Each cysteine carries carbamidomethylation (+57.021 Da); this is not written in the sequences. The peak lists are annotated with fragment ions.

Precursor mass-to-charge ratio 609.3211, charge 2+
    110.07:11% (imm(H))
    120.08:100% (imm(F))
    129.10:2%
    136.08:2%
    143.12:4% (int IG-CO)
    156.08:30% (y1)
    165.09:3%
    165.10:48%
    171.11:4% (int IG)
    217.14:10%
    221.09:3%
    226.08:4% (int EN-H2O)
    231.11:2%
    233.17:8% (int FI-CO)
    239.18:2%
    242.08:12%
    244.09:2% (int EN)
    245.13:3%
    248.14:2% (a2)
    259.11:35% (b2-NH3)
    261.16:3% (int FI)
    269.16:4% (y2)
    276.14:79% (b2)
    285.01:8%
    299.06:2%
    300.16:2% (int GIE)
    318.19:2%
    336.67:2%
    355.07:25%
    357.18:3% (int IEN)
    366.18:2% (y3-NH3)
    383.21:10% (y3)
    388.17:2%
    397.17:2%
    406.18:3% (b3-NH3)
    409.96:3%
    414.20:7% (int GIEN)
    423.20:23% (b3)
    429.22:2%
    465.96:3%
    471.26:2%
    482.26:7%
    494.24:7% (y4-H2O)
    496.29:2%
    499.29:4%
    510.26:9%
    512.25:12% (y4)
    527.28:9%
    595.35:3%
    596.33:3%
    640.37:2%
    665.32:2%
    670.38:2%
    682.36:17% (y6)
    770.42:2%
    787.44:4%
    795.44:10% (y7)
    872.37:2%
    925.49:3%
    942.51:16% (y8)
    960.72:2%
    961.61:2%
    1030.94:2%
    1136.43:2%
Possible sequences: {"FQFIGIENIH": 0.99}
Precursor error: +2.9 ppm
Intensity explained: 66%
Backbone bonds with an ion: 7 of 9
From protein: Phosphatidylinositol-3-phosphate phosphatase MTMR7 (MTMR7, Q9Y216)
Position in protein: 268-277
Taxon: Homo sapiens
Order taken from the database: F1-Q2, G5-I6

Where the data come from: Source species: Homo sapiens. Fragmentation by HCD.